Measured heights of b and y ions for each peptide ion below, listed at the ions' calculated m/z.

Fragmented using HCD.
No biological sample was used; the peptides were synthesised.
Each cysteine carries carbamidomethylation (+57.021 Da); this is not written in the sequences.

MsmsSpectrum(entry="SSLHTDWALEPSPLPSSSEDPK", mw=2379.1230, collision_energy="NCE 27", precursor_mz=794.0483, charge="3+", msms=[
    (147.113,0.020,"y1"),
    (244.166,0.430,"y2"),
    (359.193,0.010,"y3"),
    (423.696,0.220,"y8(2+)"),
    (425.214,0.050,"b4"),
    (449.706,0.060,"b8(2+)"),
    (480.238,0.010,"y9(2+)"),
    (506.248,0.110,"b9(2+)"),
    (526.262,0.050,"b5"),
    (528.764,0.310,"y10(2+)"),
    (570.770,0.070,"b10(2+)"),
    (572.280,0.050,"y11(2+)"),
    (575.267,0.030,"y5"),
    (619.296,0.030,"b11(2+)"),
    (620.806,0.660,"y12(2+)"),
    (641.289,0.090,"b6"),
    (662.299,0.040,"y6"),
    (662.812,0.020,"b12(2+)"),
    (685.328,0.040,"y13(2+)"),
    (711.338,0.020,"b13(2+)"),
    (749.331,0.040,"y7"),
    (767.880,0.020,"b14(2+)"),
    (827.368,0.140,"b7"),
    (846.384,1.000,"y8"),
    (870.428,0.020,"y16(2+)"),
    (898.405,0.550,"b8"),
    (959.468,0.070,"y9"),
    (1011.489,0.420,"b9"),
    (1056.521,0.490,"y10"),
    (1140.532,0.830,"b10"),
    (1143.553,0.120,"y11"),
    (1240.606,0.460,"y12"),
    (1324.617,0.080,"b12"),
    (1369.648,0.020,"y13"),
    (1534.754,0.030,"b14")
])

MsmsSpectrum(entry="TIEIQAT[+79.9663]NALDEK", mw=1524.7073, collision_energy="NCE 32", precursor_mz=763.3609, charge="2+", msms=[
    (147.113,0.250,"y1"),
    (215.139,1.000,"b2"),
    (276.155,0.200,"y2"),
    (344.182,0.720,"b3"),
    (391.182,0.260,"y3"),
    (457.266,0.080,"b4"),
    (504.266,0.150,"y4"),
    (575.304,0.230,"y5"),
    (689.346,0.200,"y6"),
    (870.360,0.050,"y7"),
    (941.398,0.150,"y8"),
    (1182.540,0.180,"y10"),
    (1311.583,0.100,"y11")
])

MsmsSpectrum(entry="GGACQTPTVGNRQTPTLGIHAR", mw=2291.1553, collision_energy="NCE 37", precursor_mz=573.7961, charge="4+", msms=[
    (115.050,0.060,"b2"),
    (175.119,0.260,"y1"),
    (186.087,0.130,"b3"),
    (192.111,0.090,"y3(2+)"),
    (246.156,0.090,"y2"),
    (277.164,0.060,"y5(2+)"),
    (333.706,0.040,"y6(2+)"),
    (346.118,0.100,"b4"),
    (383.215,0.220,"y3"),
    (432.756,0.120,"y8(2+)"),
    (496.299,0.070,"y4"),
    (553.320,0.590,"y5"),
    (573.320,0.450,"y16(3+)"),
    (575.224,0.050,"b6"),
    (607.003,0.040,"y17(3+)"),
    (666.405,0.280,"y6"),
    (682.381,0.090,"y12(2+)"),
    (710.892,0.720,"y13(2+)"),
    (760.426,0.620,"y14(2+)"),
    (767.452,0.130,"y7"),
    (810.950,0.700,"y15(2+)"),
    (859.476,1.000,"y16(2+)"),
    (864.505,0.360,"y8"),
    (910.000,0.100,"y17(2+)"),
    (955.481,0.040,"b19(2+)"),
    (965.553,0.080,"y9"),
    (1093.611,0.040,"y10")
])

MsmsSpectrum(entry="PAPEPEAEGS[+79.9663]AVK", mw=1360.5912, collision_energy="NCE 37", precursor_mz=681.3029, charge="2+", msms=[
    (147.113,0.780,"y1"),
    (169.097,1.000,"b2"),
    (246.181,0.170,"y2"),
    (266.150,0.130,"b3"),
    (395.193,0.260,"b4"),
    (484.217,0.340,"y4"),
    (741.318,0.170,"y7"),
    (967.413,0.540,"y9")
])

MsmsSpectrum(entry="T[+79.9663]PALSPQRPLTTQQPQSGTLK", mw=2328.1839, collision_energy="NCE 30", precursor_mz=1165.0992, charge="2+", msms=[
    (147.113,0.020,"y1"),
    (260.197,0.040,"y2"),
    (361.245,0.030,"y3"),
    (418.266,0.070,"y4"),
    (505.298,0.120,"y5"),
    (730.409,0.360,"y7"),
    (858.468,0.030,"y8"),
    (890.489,0.100,"y16(2+)"),
    (931.440,0.010,"b8"),
    (934.005,0.110,"y17(2+)"),
    (986.527,0.070,"y9"),
    (990.547,0.100,"y18(2+)"),
    (1026.066,0.250,"y19(2+)"),
    (1074.592,1.000,"y20(2+)"),
    (1087.574,0.040,"y10"),
    (1188.622,0.020,"y11"),
    (1398.759,0.030,"y13")
])

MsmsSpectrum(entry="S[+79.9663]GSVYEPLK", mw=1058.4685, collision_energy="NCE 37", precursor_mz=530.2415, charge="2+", msms=[
    (147.113,0.380,"y1"),
    (225.027,0.040,"b2"),
    (260.197,0.130,"y2"),
    (312.059,0.070,"b3"),
    (357.250,1.000,"y3"),
    (486.292,0.100,"y4"),
    (649.356,0.440,"y5"),
    (748.424,0.130,"y6"),
    (835.456,0.020,"y7")
])

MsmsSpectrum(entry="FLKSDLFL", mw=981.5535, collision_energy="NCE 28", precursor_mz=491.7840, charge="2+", msms=[
    (132.102,0.610,"y1"),
    (261.160,0.090,"b2"),
    (279.170,0.310,"y2"),
    (296.160,0.010,"b5(2+)"),
    (352.703,0.040,"b6(2+)"),
    (389.255,0.020,"b3"),
    (426.237,0.060,"b7(2+)"),
    (476.287,0.020,"b4"),
    (591.314,0.390,"b5"),
    (704.398,1.000,"b6"),
    (722.408,0.280,"y6"),
    (835.492,0.070,"y7"),
    (851.466,0.450,"b7")
])

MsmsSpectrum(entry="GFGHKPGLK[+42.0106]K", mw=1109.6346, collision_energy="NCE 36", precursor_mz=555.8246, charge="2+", msms=[
    (147.113,0.240,"y1"),
    (205.097,0.070,"b2"),
    (262.119,0.020,"b3"),
    (317.218,0.390,"y2"),
    (399.178,0.250,"b4"),
    (425.269,0.100,"y7(2+)"),
    (430.302,0.050,"y3"),
    (453.780,0.140,"y8(2+)"),
    (482.772,0.070,"b9(2+)"),
    (487.324,0.110,"y4"),
    (527.273,0.220,"b5"),
    (584.377,1.000,"y5"),
    (681.347,0.020,"b7"),
    (712.472,0.280,"y6"),
    (794.431,0.110,"b8"),
    (849.531,0.020,"y7"),
    (906.552,0.120,"y8"),
    (964.536,0.050,"b9")
])

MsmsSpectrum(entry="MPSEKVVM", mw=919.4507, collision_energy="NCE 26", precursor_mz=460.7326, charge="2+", msms=[
    (150.058,0.160,"y1"),
    (229.101,0.060,"b2"),
    (249.127,0.060,"y2"),
    (316.133,0.010,"b3"),
    (336.673,0.010,"b6(2+)"),
    (386.207,0.110,"b7(2+)"),
    (395.212,1.000,"y7(2+)"),
    (476.290,0.020,"y4"),
    (573.270,0.020,"b5"),
    (605.333,0.020,"y5"),
    (672.339,0.070,"b6"),
    (692.365,0.160,"y6"),
    (771.407,0.110,"b7"),
    (789.417,0.370,"y7")
])

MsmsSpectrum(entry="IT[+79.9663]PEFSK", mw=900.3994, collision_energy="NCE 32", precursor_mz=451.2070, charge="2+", msms=[
    (147.113,0.130,"y1"),
    (234.145,0.210,"y2"),
    (295.105,0.170,"b2"),
    (304.158,0.170,"y5(2+)"),
    (381.213,0.550,"y3"),
    (510.256,0.230,"y4"),
    (607.309,1.000,"y5")
])

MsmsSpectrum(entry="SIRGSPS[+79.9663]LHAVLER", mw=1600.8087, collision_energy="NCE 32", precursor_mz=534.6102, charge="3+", msms=[
    (175.119,0.140,"y1"),
    (201.123,0.030,"b2"),
    (304.162,0.030,"y2"),
    (357.224,0.020,"b3"),
    (362.709,0.330,"y6(2+)"),
    (417.246,0.170,"y3"),
    (419.251,0.060,"y7(2+)"),
    (501.278,0.090,"b5"),
    (516.314,0.510,"y4"),
    (543.758,0.010,"b10(2+)"),
    (587.351,1.000,"y5"),
    (593.292,0.020,"b11(2+)"),
    (724.410,0.170,"y6")
])

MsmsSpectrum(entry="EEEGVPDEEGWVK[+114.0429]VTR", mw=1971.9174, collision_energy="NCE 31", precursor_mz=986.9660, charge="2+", msms=[
    (259.092,0.090,"b2"),
    (276.167,0.050,"y2"),
    (375.235,0.050,"y3"),
    (388.135,0.030,"b3"),
    (445.157,0.110,"b4"),
    (544.225,0.080,"b5"),
    (617.373,0.090,"y4"),
    (715.357,0.380,"y11(2+)"),
    (716.441,0.070,"y5"),
    (764.891,0.030,"y12(2+)"),
    (902.521,0.030,"y6"),
    (959.542,0.150,"y7"),
    (1088.585,0.090,"y8"),
    (1217.627,0.100,"y9"),
    (1332.654,0.050,"y10"),
    (1429.707,1.000,"y11"),
    (1585.797,0.010,"y13")
])